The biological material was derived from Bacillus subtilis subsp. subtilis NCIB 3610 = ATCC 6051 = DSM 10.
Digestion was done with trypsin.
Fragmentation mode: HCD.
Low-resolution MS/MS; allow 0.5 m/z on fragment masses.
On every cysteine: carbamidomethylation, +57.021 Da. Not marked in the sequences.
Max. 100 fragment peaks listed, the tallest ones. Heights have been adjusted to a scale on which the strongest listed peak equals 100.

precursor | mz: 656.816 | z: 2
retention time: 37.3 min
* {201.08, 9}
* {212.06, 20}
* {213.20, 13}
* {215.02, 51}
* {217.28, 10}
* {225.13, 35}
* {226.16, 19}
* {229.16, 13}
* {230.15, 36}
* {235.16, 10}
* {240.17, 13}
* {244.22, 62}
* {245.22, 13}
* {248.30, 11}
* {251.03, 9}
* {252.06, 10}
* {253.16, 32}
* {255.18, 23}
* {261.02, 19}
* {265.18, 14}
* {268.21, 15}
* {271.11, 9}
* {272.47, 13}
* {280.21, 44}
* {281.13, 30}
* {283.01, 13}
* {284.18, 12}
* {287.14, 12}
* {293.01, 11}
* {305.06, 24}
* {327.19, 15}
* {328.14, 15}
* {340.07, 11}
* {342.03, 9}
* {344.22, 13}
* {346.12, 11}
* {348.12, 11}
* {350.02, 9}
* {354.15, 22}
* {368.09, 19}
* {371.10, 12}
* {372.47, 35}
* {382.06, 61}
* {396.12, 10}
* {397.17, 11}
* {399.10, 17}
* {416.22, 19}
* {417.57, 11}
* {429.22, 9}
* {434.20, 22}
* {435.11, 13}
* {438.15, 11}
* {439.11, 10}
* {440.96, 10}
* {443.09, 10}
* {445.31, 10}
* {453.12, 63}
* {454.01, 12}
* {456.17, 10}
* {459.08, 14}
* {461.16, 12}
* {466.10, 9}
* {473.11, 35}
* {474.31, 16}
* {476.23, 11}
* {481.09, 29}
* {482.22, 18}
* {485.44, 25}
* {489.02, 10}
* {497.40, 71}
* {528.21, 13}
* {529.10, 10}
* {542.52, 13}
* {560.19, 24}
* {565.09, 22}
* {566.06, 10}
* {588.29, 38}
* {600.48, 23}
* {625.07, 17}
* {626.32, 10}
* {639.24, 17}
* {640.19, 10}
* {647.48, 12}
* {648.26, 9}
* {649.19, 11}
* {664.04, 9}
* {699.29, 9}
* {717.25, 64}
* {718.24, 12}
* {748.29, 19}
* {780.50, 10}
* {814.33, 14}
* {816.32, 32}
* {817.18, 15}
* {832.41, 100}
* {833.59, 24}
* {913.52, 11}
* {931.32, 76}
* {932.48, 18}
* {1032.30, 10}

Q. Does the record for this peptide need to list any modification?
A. No reportable modification.

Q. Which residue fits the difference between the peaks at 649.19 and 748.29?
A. The gap equals 99.10 and corresponds to valine (V), which has a residue mass of 99.07.

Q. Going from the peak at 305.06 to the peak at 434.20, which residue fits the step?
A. The spacing comes out at 129.14. That corresponds to glutamate (E), residue mass 129.04.

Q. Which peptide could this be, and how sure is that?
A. IDDHPAVMEGTK [high, 99%]

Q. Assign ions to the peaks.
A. a2 201.08; b2 229.16; y2 248.30; y3 305.06; b3 344.22; y4 434.20; a4 453.12; b4 481.09; b5-H2O 560.19; y5 565.09; y5 13C 566.06; b6 649.19; b7 748.29; y8 832.41; y8 13C 833.59